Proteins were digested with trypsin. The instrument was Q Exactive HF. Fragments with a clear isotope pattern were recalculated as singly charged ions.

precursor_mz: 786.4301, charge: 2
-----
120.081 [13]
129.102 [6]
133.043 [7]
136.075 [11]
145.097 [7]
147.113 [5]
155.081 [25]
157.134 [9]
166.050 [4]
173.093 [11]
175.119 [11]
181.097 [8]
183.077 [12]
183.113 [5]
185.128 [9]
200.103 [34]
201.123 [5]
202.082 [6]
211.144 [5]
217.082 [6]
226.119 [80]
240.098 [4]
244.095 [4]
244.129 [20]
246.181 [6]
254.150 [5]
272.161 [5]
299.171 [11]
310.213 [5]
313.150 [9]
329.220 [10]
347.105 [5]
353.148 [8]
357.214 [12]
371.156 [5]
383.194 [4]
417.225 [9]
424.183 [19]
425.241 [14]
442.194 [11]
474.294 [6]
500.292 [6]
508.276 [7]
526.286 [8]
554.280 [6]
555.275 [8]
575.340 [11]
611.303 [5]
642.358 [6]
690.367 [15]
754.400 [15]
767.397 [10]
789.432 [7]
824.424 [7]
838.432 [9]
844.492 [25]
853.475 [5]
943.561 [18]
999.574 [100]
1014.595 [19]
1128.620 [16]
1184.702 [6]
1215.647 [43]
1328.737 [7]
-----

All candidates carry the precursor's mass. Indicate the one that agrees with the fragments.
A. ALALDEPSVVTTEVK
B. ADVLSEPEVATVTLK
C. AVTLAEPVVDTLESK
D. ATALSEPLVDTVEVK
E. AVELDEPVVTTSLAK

Answer: D (ATALSEPLVDTVEVK). b and y ions matched in the spectrum: 3 for A, 1 for B, 2 for C, 14 for D and 1 for E.

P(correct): 99%
What each peak is: {"y1-H2O": 129.10, "a2": 145.10, "y1": 147.11, "b2-H2O": 155.08, "int AL-CO": 157.13, "b2": 173.09, "int LS-H2O": 183.11, "int AL": 185.13, "int LS": 201.12, "int PL": 211.14, "int SE": 217.08, "b3-H2O": 226.12, "b3": 244.13, "y2": 246.18, "int ALS-H2O": 254.15, "int ALS": 272.16, "int PLV": 310.21, "a4": 329.22, "b4": 357.21, "int PLVD": 425.24, "y4": 474.29, "y9^2+": 500.29, "int PLVDT": 526.29, "b6-H2O": 555.28, "y5": 575.34, "y6": 690.37, "y7": 789.43, "y9": 999.57, "y10": 1128.62, "y11": 1215.65, "y12": 1328.74}